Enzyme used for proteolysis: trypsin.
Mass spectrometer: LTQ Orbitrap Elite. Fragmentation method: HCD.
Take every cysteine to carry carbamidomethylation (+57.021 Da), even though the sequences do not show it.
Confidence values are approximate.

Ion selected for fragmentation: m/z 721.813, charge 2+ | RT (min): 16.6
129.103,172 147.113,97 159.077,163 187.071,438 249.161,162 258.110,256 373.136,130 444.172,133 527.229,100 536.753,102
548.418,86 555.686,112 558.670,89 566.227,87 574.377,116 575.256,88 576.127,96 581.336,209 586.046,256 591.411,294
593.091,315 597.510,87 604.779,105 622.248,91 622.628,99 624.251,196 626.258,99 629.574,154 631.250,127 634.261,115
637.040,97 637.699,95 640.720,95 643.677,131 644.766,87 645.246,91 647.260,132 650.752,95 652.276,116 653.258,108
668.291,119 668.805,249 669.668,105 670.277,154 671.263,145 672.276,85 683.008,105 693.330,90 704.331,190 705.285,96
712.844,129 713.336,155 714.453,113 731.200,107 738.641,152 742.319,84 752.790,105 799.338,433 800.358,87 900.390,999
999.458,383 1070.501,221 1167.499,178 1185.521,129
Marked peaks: y1 at 147.11, y4 at 527.23, y6 at 742.32, y7 at 799.34, y8 at 900.39, y9 at 999.46, y10 at 1070.50, y11 at 1185.52, b2 at 187.07, b3 at 258.11, b4 at 373.14, b5 at 444.17, y1-H2O at 129.10, a2 at 159.08
Peptide candidates:
* GEADAVTGNTCGYK: 0.99
Molecular formula: C58H91N17O24S
Theoretical neutral mass: 1441.6144 Da
Matched intensity: 37%
Backbone bonds with an ion: 9 of 13
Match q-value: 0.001
Termini: one end was not made by the enzyme